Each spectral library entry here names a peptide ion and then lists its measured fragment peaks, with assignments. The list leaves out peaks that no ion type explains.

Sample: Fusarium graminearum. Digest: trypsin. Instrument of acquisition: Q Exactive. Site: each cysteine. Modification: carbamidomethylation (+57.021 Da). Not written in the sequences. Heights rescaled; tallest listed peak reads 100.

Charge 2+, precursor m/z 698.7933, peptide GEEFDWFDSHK
102.056	28 immonium E
110.072	35 immonium H
120.081	52 immonium F
129.103	29 y1-18
130.086	14 y1-17
147.113	23 y1
159.077	71 a2
159.092	26 immonium W
187.072	100 b2
225.099	13 int SH
284.172	23 y2
316.115	36 b3
371.207	30 y3
467.710	6 y7(2+)
468.218	10 y4-18
486.235	23 y4
633.305	42 y5
819.379	42 y6
916.396	11 y7-18
934.409	45 y7
1081.477	31 y8
Confidence in the match: 0.99

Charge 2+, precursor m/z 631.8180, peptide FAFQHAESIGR
101.072	12 immonium Q
102.056	2 immonium E
110.072	25 immonium H
112.087	3 immonium R-17
120.081	100 immonium F
158.093	4 y1-17
175.120	13 y1
191.118	34 a2
209.104	6 int HA
215.114	5 y2-17
219.113	44 b2
232.141	11 y2
266.125	3 int QH
276.135	18 int FQ
345.225	5 y3
347.173	4 int AFQ
366.182	10 b3
385.202	49 y7(2+)
413.195	6 int FQH
432.258	23 y4
440.226	18 y8-18(2+)
440.720	19 y8-17(2+)
449.232	4 y8(2+)
484.233	2 int AFQH
494.242	3 b4
522.766	22 y9(2+)
543.291	3 y5-18
549.773	5 y10-17(2+)
558.285	16 y10(2+)
561.300	28 y5
622.813	2 parent-18(2+)
623.306	7 parent-17(2+)
702.333	4 b6
752.372	4 y7-17
769.397	90 y7
831.380	3 b7
879.447	4 y8-18
880.429	12 y8-17
897.455	27 y8
1044.526	17 y9
Confidence in the match: 0.99